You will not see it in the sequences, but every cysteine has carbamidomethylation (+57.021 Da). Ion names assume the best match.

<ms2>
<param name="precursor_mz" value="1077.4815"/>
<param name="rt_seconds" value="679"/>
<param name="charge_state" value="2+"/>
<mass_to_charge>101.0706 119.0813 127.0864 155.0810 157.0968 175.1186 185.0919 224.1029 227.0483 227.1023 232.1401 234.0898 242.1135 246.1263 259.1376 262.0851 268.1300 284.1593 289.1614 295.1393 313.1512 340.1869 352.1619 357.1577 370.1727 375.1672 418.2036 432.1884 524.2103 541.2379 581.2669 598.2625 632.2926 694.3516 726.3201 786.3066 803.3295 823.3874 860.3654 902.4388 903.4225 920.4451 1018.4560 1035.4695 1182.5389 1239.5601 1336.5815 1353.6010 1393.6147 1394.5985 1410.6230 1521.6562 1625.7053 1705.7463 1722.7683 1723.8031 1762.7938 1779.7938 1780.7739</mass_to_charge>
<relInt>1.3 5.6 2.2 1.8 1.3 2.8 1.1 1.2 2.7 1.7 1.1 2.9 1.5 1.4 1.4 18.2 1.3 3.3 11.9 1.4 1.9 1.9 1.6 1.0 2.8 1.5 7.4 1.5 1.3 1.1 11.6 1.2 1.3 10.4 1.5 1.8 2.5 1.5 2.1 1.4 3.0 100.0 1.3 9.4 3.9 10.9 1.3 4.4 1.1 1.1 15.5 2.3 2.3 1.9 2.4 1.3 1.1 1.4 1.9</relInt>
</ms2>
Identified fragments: 101.0706 [imm. Q]; 127.0864 [int GP-CO]; 155.0810 [int GP]; 157.0968 [int PS-CO]; 175.1186 [y1]; 185.0919 [int PS]; 224.1029 [int GPS-H2O]; 227.1023 [int PE]; 232.1401 [y2]; 234.0898 [a2]; 242.1135 [int GPS]; 262.0851 [b2]; 289.1614 [y3]; 295.1393 [int PSQ-H2O]; 313.1512 [int PSQ]; 340.1869 [int PEL]; 357.1577 [b3-H2O]; 370.1727 [int GPSQ]; 375.1672 [b3]; 418.2036 [y4]; 432.1884 [b4]; 541.2379 [int PSQGNG]; 581.2669 [y5]; 598.2625 [b6-H2O]; 632.2926 [int PELYE]; 694.3516 [y6]; 726.3201 [b7-H2O]; 823.3874 [y7]; 902.4388 [y8-H2O]; 903.4225 [y8-NH3]; 920.4451 [y8]; 1035.4695 [y9]; 1182.5389 [y10]; 1239.5601 [y11]; 1336.5815 [y12-NH3]; 1353.6010 [y12]; 1410.6230 [y13]; 1521.6562 [y14-NH3]; 1625.7053 [y15]; 1705.7463 [y16-NH3]; 1722.7683 [y16]; 1779.7938 [y17]
Matches:
- TCIGPSQGNGFDPELYEGGR, probability 99%
Monoisotopic mass: 2152.9484 Da
Error: +0.0 ppm
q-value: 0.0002
Order taken from the database: T1-C2, S6-Q7

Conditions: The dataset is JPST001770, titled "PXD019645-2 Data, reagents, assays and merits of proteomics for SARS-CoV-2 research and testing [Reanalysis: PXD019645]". enzyme=trypsin. What were the spectra measured on? Orbitrap Fusion Lumos.